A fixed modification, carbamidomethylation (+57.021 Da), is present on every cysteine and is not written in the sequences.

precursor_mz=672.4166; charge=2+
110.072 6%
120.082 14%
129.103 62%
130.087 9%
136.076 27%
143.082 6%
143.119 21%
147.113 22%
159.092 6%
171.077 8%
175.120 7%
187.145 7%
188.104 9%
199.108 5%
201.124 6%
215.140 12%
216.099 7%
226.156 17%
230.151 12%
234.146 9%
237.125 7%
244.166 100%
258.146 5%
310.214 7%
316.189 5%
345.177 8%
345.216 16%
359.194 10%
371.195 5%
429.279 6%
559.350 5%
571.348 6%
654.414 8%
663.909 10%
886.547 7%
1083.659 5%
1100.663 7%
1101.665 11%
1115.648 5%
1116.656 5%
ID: TKD[+14.0157]VLTITLTPK [likely, 80%]; or TK[+14.0157]DVLTITLTPK [long shot, 5%]; or none of these [long shot, 15%]
These differ only in where the modification sits.
Precursor neutral mass: 1342.819 Da
Peak assignments (first sequence): y_2 = 244.166; y_1-H2O = 129.103; y_1 = 147.113; y_2-H2O = 226.156; y_3 = 345.216; int(LT) = 215.140; b_2 = 230.151; b_3 = 359.194; y_1-NH3 = 130.087; b_10 = 1100.663; int(LT-CO) = 187.145; b_5 = 571.348; int(TIT) = 316.189; int(TP) = 199.108; int(KD[+14.0157]) = 258.146; y_5 = 559.350

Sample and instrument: The specimen is from Homo sapiens. Proteolytic enzyme: trypsin. Fragmentation by HCD; spectra measured on Q Exactive.